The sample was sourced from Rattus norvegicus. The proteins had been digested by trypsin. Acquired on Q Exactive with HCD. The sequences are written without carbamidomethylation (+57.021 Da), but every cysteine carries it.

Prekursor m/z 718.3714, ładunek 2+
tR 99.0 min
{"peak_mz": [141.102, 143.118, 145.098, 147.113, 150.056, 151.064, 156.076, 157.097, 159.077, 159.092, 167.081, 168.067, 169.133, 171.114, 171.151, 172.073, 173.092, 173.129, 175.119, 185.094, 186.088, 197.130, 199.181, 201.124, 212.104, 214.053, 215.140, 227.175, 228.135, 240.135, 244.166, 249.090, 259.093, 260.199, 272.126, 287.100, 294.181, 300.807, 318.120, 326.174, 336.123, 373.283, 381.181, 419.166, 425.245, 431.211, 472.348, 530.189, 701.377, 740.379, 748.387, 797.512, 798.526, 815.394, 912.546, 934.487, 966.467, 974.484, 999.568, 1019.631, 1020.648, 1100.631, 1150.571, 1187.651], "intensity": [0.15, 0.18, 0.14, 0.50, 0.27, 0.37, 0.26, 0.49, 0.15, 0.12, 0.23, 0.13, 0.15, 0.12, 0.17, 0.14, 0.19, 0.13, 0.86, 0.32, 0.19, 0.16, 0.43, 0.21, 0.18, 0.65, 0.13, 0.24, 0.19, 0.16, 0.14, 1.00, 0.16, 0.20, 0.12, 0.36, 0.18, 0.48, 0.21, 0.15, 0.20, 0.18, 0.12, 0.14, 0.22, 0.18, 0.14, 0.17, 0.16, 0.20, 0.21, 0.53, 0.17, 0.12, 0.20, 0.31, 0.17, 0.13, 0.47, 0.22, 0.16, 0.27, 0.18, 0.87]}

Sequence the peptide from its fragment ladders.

For the precursor at m/z 718.3714 in charge state 2+, the neutral mass is 1434.728 Da.

Reading from the C-terminal end, the y series starts at water plus a proton (19.018):
y1 147.113: +128.095 = K
y2 260.199: +113.086 = L/I
y3 373.283: +113.084 = L/I
y4 472.348: +99.065 = V
y? 797.512: +325.164 = a gap (residues unknown)
y? 912.546: +115.034 = D
y? 999.568: +87.022 = S
y? 1100.631: +101.063 = T
y? 1187.651: +87.020 = S
Last y -> MH+ (whole peptide): 248.08 = tentatively M(+15.99) + T, order unknown

b ladder from the N-terminus, baseline proton = 1.007:
b2 249.090: +248.083 = tentatively M(+15.99) + T, order unknown
b3 336.123: +87.033 = S

Together the steps give [gap 248.083]STSD[gap 325.164]VLLK, with each open stretch written as its mass. L stands for leucine or isoleucine, which have the same mass.

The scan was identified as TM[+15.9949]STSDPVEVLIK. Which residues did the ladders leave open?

Gap 248.083 -> TM[+15.9949] (248.083)
Gap 325.164 -> PVE (325.164)
The whole peptide comes to 1434.728 Da, against 1434.728 measured.

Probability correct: 99%
Fragment assignments: 147.113 (y1); 260.199 (y2); 373.283 (y3); 472.348 (y4); 797.512 (y7); 912.546 (y8); 999.568 (y9); 1100.631 (y10); 1187.651 (y11); 249.090 (b2); 336.123 (b3); 185.094 (b2-CH4SO); 272.126 (b3-CH4SO); 419.166 (b4-H2O); 326.174 (internal PVE)